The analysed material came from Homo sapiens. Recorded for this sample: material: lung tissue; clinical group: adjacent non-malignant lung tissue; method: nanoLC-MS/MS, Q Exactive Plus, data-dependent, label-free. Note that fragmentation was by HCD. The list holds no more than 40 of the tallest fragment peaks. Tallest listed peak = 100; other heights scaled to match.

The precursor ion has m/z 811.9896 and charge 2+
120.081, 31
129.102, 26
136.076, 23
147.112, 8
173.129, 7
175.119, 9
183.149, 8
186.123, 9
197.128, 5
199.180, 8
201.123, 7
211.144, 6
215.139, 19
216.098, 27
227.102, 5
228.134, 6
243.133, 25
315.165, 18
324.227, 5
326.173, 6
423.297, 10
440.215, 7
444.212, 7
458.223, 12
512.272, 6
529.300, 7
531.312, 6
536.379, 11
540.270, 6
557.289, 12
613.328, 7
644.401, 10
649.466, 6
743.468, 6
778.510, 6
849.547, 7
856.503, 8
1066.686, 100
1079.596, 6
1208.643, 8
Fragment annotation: 147.112 is y1 +K; 531.312 is y5; 644.401 is y6 +L; 743.468 is y7 +V; 1066.686 is y10 +PLL; 243.133 is b2 +LE; 458.223 is b4 +TN; 557.289 is b5 +V; 129.102 is y1-H2O; 201.123 is y2-NH3; 326.173 is b3-H2O; 440.215 is b4-H2O; 540.270 is b5-NH3; 215.139 is a2; 529.300 is a5; 183.149 is internal PL-CO; 197.128 is internal VP; 211.144 is internal PL; 216.098 is internal TN; 315.165 is internal TNV; 324.227 is internal PLL; 423.297 is internal VPLL; 536.379 is internal PLLVL; 649.466 is internal PLLVLI
Peptide: LETNVPLLVLIEAAK 99%
Formula: C75H131N17O22; Matched intensity: 70%; Bonds covered: 7 of 14; Measured neutral mass: 1621.965 Da; Stretches of unproven order: L1-E2, T3-N4, P6-L8, I11-A14